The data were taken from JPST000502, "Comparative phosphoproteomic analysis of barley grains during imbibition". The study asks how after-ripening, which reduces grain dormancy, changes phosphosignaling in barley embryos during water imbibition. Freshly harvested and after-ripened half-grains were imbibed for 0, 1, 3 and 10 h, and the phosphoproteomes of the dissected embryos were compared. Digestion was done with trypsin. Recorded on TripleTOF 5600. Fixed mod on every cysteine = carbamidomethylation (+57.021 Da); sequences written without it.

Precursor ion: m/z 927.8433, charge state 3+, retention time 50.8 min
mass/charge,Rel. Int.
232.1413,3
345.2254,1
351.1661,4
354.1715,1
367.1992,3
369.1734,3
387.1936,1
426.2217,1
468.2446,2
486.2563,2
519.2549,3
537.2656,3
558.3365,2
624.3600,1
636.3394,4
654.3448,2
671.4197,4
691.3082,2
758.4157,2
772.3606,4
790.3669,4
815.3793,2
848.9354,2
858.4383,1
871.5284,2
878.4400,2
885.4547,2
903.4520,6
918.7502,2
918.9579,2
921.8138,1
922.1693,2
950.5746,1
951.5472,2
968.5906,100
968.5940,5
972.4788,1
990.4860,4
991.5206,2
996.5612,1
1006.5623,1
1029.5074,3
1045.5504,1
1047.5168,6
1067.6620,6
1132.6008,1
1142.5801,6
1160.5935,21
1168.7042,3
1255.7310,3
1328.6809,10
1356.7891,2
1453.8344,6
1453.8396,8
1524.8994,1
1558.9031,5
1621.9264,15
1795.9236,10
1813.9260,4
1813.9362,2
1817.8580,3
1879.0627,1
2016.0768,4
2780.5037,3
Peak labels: 232.1413 y2 | 345.2254 y3 | 558.3365 y5 | 671.4197 y6 | 871.5284 y8 | 968.5906 y9 | 1067.6620 y10 | 1168.7042 y11 | 1255.7310 y12 | 1356.7891 y13 | 1453.8396 y14 | 1524.8994 y15 | 1621.9264 y16 | 1879.0627 y19 | 996.5612 y20^2+ | 691.3082 b6 | 790.3669 b7 | 903.4520 b8 | 990.4860 b9 | 1047.5168 b10 | 1160.5935 b11 | 1328.6809 b13 | 1813.9362 b18 | 950.5746 y9-H2O | 951.5472 y9-NH3 | 772.3606 b7-H2O | 885.4547 b8-H2O | 972.4788 b9-H2O | 1029.5074 b10-H2O | 1142.5801 b11-H2O | 1795.9236 b18-H2O | 1132.6008 a11 | 922.1693 precursor-NH3^3+ | 367.1992 int. PAPT | 486.2563 int. PTSTV
Leading candidate: FATQQDVLSGLPAPTSTVPSLLNVLGR - 0.99
Mods: none
Intensity explained: 77%
Cleavages seen: 18 of 26